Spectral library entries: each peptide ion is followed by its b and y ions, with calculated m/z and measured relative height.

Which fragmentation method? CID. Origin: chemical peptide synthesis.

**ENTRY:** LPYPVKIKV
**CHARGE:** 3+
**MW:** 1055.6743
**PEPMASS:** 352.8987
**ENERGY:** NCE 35
# mz|RA (%)|label
118.086|1|y1
180.136|1|y3^2+
211.144|1|b2
244.184|1|y4^2+
246.181|1|y2
293.718|1|y5^2+
342.244|2|y6^2+
359.265|1|y3
374.207|1|b3
406.257|1|b7^2+
423.776|17|y7^2+
470.305|1|b8^2+
471.260|1|b4
472.302|100|y8^2+
487.360|1|y4
570.329|1|b5
586.429|1|y5
683.481|13|y6
698.424|1|b6
811.508|1|b7
846.545|1|y7

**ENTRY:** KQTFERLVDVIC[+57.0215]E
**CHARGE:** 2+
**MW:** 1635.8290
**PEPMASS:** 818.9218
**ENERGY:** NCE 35
# mz|RA (%)|label
257.161|4|b2
308.091|55|y2
358.208|1|b3
421.175|25|y3
452.256|1|b7^2+
501.790|3|b8^2+
502.266|3|y8^2+
505.277|1|b4
520.244|11|y4
559.304|20|b9^2+
566.787|1|y9^2+
608.838|44|b10^2+
634.320|4|b5
635.271|12|y5
665.380|92|b11^2+
690.845|2|y11^2+
734.339|3|y6
745.395|100|b12^2+
754.874|12|y12^2+
790.421|8|b6
847.423|3|y7
903.505|9|b7
1002.573|56|b8
1003.524|42|y8
1117.600|54|b9
1132.567|5|y9
1216.668|63|b10
1279.635|6|y10
1329.753|79|b11
1380.683|16|y11
1489.783|1|b12
1508.741|8|y12

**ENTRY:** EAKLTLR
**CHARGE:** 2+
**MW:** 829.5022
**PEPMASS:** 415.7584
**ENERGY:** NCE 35
# mz|RA (%)|label
175.119|26|y1
201.087|14|b2
251.671|3|y4^2+
272.160|7|b5^2+
288.203|19|y2
315.719|61|y5^2+
329.182|7|b3
351.237|100|y6^2+
389.251|76|y3
442.266|8|b4
502.335|83|y4
543.314|4|b5
630.430|18|y5
656.398|10|b6
701.467|6|y6

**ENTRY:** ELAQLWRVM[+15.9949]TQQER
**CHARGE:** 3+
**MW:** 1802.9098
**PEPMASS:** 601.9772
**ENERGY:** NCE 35
# mz|RA (%)|label
175.119|1|y1
243.134|3|b2
280.643|1|y4^2+
304.162|2|y2
314.171|2|b3
331.167|2|y5^2+
404.685|4|y6^2+
432.220|5|y3
442.230|2|b4
449.251|3|b7^2+
454.219|5|y7^2+
498.785|2|b8^2+
532.269|100|y8^2+
555.314|7|b5
560.279|5|y4
572.303|2|b9^2+
622.826|1|b10^2+
625.309|84|y9^2+
661.326|12|y5
681.851|97|y10^2+
741.393|4|b6
745.880|25|y11^2+
781.399|44|y12^2+
808.362|8|y6
815.406|1|b13^2+
837.941|1|y13^2+
897.494|1|b7
907.430|8|y7
996.562|1|b8
1143.598|1|b9
1244.646|1|b10
1372.704|1|b11

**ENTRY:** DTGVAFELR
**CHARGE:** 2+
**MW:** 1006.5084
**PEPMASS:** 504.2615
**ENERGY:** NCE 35
# mz|RA (%)|label
175.119|2|y1
217.082|8|b2
274.103|7|b3
288.203|5|y2
367.713|1|y6^2+
373.172|44|b4
396.224|3|y7^2+
417.246|11|y3
444.209|23|b5
446.748|1|y8^2+
564.314|36|y4
591.277|7|b6
635.351|100|y5
720.320|4|b7
734.420|5|y6
791.441|29|y7
833.404|4|b8
892.489|1|y8

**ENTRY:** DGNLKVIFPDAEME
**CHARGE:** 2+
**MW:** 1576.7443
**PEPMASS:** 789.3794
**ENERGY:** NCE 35
# mz|RA (%)|label
279.101|3|y2
287.099|2|b3
400.183|5|b4
408.144|1|y3
444.253|2|b8^2+
479.181|4|y4
528.278|3|b5
550.293|1|b10^2+
585.811|5|b11^2+
594.208|4|y5
627.346|13|b6
646.334|5|y11^2+
650.333|28|b12^2+
691.260|60|y6
703.355|6|y12^2+
715.853|100|b13^2+
731.866|27|y13^2+
740.430|66|b7
838.329|57|y7
887.499|60|b8
951.413|8|y8
984.551|5|b9
1050.481|4|y9
1099.578|4|b10
1170.615|8|b11
1178.576|4|y10
1291.660|1|y11
1299.658|18|b12
1405.703|1|y12
1430.698|4|b13

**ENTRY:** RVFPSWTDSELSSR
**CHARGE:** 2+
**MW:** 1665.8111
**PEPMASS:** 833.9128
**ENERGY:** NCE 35
# mz|RA (%)|label
256.177|1|b2
262.151|1|y2
349.183|1|y3
397.188|1|y7^2+
403.245|6|b3
462.267|21|y4
495.246|1|b8^2+
500.298|1|b4
584.267|1|y10^2+
587.330|4|b5
591.310|2|y5
603.283|1|b10^2+
632.794|2|y11^2+
678.342|100|y6
703.341|3|b12^2+
706.328|5|y12^2+
746.857|1|b13^2+
773.409|6|b6
793.369|7|y7
874.457|4|b7
894.416|3|y8
989.484|96|b8
1076.516|3|b9
1080.496|3|y9
1167.528|3|y10
1205.559|27|b10
1264.580|15|y11
1318.643|8|b11
1405.675|3|b12
1411.649|7|y12
1492.707|6|b13
1510.717|9|y13

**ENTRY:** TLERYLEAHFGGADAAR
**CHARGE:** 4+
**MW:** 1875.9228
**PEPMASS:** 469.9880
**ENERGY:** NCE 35
# mz|RA (%)|label
159.100|4|y3^2+
175.119|6|y1
215.139|44|b2
216.614|8|y4^2+
246.156|13|y2
250.645|1|b4^2+
252.132|1|y5^2+
301.147|1|y9^3+
309.154|3|y7^2+
317.193|25|y3
332.177|3|b5^2+
344.182|1|b3
371.861|4|b9^3+
382.688|16|y8^2+
388.719|13|b6^2+
405.535|10|y12^3+
420.884|7|b10^3+
432.220|20|y4
439.891|12|b11^3+
451.217|24|y9^2+
453.240|22|b7^2+
458.898|25|b12^3+
459.890|7|y13^3+
482.577|4|b13^3+
486.736|39|y10^2+
500.283|6|b4
503.257|5|y5
511.923|31|y14^3+
520.920|22|b14^3+
544.599|7|b15^3+
551.257|100|y11^2+
557.288|19|b9^2+
560.279|12|y6
568.278|5|b16^3+
607.799|13|y12^2+
617.300|17|y7
630.822|4|b10^2+
659.333|5|b11^2+
663.346|9|b5
687.844|30|b12^2+
689.331|8|y13^2+
723.362|25|b13^2+
764.369|10|y8
767.381|2|y14^2+
776.430|2|b6
780.876|23|b14^2+
816.394|3|b15^2+
831.903|1|y15^2+
905.473|1|b7
976.510|1|b8
1113.569|1|b9

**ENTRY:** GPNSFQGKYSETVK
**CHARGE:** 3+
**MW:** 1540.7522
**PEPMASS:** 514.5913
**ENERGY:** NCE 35
# mz|RA (%)|label
147.113|1|y1
155.081|2|b2
174.118|1|y3^2+
238.639|1|y4^2+
246.181|1|y2
269.124|1|b3
282.155|1|y5^2+
347.229|3|y3
356.156|3|b4
363.687|3|y6^2+
408.704|10|b8^2+
427.735|2|y7^2+
456.245|9|y8^2+
476.271|4|y4
490.235|17|b9^2+
503.225|14|b5
520.275|1|y9^2+
533.751|2|b10^2+
563.304|5|y5
593.809|14|y10^2+
598.273|2|b11^2+
631.283|2|b6
637.325|48|y11^2+
648.796|4|b12^2+
688.305|1|b7
694.346|100|y12^2+
698.331|1|b13^2+
726.367|9|y6
742.873|1|y13^2+
816.400|1|b8
854.462|1|y7
911.483|1|y8
979.463|1|b9
1039.542|1|y9
1066.495|1|b10
1195.538|1|b11
1273.642|1|y11